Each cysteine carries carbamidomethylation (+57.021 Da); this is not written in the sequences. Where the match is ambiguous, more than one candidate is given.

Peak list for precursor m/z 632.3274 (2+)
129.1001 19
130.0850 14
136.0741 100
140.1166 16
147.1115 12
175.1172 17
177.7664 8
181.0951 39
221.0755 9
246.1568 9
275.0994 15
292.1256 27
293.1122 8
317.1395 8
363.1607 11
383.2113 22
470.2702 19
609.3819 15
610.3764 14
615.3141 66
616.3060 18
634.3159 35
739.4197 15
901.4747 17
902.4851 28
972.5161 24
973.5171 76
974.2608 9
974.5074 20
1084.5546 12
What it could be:
1) YQAYELIHAR (0.99)
Calculated mass: 1262.6408 Da | Bond coverage: 6 of 9 | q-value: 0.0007 | Order not shown by the fragments: Y1-Q2, Y4-E5
Peak labels:
mz,ion
175.1172,y1 +R
246.1568,y2 +A
383.2113,y3 +H
609.3819,y5 +LI
901.4747,y7 +YE
972.5161,y8 +A
292.1256,b2 +YQ
363.1607,b3 +A
275.0994,b2-NH3
136.0741,imm. Y

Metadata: Recorded for this sample: organism: Nicotiana benthamiana. The sample was digested using trypsin. MS2 spectra: HCD, acquired on Orbitrap Exploris 480.